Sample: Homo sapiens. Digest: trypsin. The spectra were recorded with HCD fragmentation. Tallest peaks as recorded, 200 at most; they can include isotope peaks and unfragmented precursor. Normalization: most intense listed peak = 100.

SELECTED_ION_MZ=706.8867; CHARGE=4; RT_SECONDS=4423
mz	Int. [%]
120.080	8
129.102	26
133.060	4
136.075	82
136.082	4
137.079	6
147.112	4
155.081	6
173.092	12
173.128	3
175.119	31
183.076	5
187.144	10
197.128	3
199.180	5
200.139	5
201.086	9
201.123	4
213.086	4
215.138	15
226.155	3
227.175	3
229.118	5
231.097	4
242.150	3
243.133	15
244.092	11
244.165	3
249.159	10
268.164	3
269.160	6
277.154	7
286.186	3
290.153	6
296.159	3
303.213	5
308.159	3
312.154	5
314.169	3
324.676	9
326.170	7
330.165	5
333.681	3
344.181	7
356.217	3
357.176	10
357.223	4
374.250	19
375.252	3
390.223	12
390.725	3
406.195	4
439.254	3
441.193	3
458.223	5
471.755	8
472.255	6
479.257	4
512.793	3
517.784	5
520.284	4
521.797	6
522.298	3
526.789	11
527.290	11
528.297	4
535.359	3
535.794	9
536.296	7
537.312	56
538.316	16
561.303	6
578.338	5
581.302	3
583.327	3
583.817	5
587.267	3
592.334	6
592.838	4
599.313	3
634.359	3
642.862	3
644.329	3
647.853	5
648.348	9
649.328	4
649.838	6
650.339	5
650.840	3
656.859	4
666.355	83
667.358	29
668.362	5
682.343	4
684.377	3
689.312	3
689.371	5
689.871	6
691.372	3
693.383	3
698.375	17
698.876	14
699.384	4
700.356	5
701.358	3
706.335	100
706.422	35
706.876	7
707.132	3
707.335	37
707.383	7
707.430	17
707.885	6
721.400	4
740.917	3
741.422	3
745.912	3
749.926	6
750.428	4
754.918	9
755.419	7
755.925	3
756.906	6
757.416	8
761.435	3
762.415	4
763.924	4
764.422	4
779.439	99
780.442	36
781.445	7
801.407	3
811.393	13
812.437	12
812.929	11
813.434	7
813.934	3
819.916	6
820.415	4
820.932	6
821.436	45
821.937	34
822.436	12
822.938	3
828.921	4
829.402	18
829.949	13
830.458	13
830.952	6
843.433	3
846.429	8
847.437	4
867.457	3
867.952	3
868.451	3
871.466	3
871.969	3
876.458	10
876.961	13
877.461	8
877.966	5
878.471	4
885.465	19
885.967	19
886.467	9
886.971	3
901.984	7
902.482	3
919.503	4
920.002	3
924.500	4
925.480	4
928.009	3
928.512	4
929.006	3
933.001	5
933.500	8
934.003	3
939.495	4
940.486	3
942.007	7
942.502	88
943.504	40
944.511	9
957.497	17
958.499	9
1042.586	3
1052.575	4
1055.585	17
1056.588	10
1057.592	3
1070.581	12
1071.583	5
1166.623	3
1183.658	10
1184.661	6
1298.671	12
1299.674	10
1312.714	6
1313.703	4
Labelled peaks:
mz,ion
175.119,y1
303.213,y2
374.250,y3
537.312,y4
269.160,y4^2
666.355,y5
333.681,y5^2
779.439,y6
390.223,y6^2
942.502,y7
471.755,y7^2
1055.585,y8
1298.671,y10
649.838,y10^2
756.906,y12^2
201.086,b2
314.169,b3
599.313,b5
700.356,b6
829.402,b7
957.497,b8
479.257,b8^2
1070.581,b9
535.794,b9^2
1183.658,b10
592.334,b10^2
1312.714,b11
656.859,b11^2
763.924,b13^2
821.436,b14^2
885.465,b15^2
942.007,b16^2
286.186,y2-NH3
357.223,y3-NH3
520.284,y4-NH3
648.348,y5-H2O
649.328,y5-NH3
324.676,y5-H2O^2
761.435,y6-H2O
762.415,y6-NH3
925.480,y7-NH3
183.076,b2-H2O
296.159,b3-H2O
581.302,b5-H2O
682.343,b6-H2O
811.393,b7-H2O
406.195,b7-H2O^2
939.495,b8-H2O
1052.575,b9-H2O
526.789,b9-H2O^2
583.327,b10-H2O^2
583.817,b10-NH3^2
647.853,b11-H2O^2
698.375,b12-H2O^2
754.918,b13-H2O^2
812.437,b14-H2O^2
876.458,b15-H2O^2
933.001,b16-H2O^2
933.500,b16-NH3^2
173.092,a2
801.407,a7
1042.586,a9
706.876,prec^4
187.144,int. TI-CO
197.128,int. TI-H2O
199.180,int. LL-CO
200.139,int. AK
201.123,int. ID-CO
213.086,int. TE-H2O
215.138,int. TI
227.175,int. LL
229.118,int. ID
231.097,int. TE
242.150,int. QL
243.133,int. LE
244.092,int. DQ
249.159,int. LY-CO
277.154,int. LY
312.154,int. TID-H2O
326.170,int. LET-H2O
330.165,int. TID
344.181,int. LET
356.217,int. LLE
357.176,int. IDQ
458.223,int. TIDQ
136.075,imm. Y
137.079,imm. Y+i
375.252,y3+i
390.725,y6^2+i
472.255,y7^2+i
527.290,b9-H2O^2+i
536.296,b9^2+i
538.316,y4+i
592.838,b10^2+i
650.339,y10^2+i
650.840,y10^2+2i
667.358,y5+i
668.362,y5+2i
698.876,b12-H2O^2+i
699.384,b12-H2O^2+2i
701.358,b6+i
707.132,prec^4+i
707.383,prec^4+2i
755.419,b13-H2O^2+i
755.925,b13-H2O^2+2i
764.422,b13^2+i
780.442,y6+i
781.445,y6+2i
821.937,b14^2+i
822.436,b14^2+2i
822.938,b14^2+3i
876.961,b15-H2O^2+i
877.461,b15-H2O^2+2i
877.966,b15-H2O^2+3i
885.967,b15^2+i
886.467,b15^2+2i
886.971,b15^2+3i
934.003,b16-NH3^2+i
943.504,y7+i
944.511,y7+2i
958.499,b8+i
1056.588,y8+i
1057.592,y8+2i
1071.583,b9+i
1184.661,b10+i
1299.674,y10+i
Top candidate: EALERTEKLLETIDQLYLEYAKR
Conf.: very strong, 99%
Modifications: none
Formula: C126H206N32O41
Theoretical neutral mass: 2823.5018 Da
Precursor mass error: +5.6 ppm
Backbone bonds with an ion: 19 of 22
Source protein: Alpha-actinin-1 (ACTN1, P12814)
Protein positions: 495-517
Observed mass: 2823.518 Da
Residues whose order the peaks leave open: E1-A2, E4-R5, T12-I13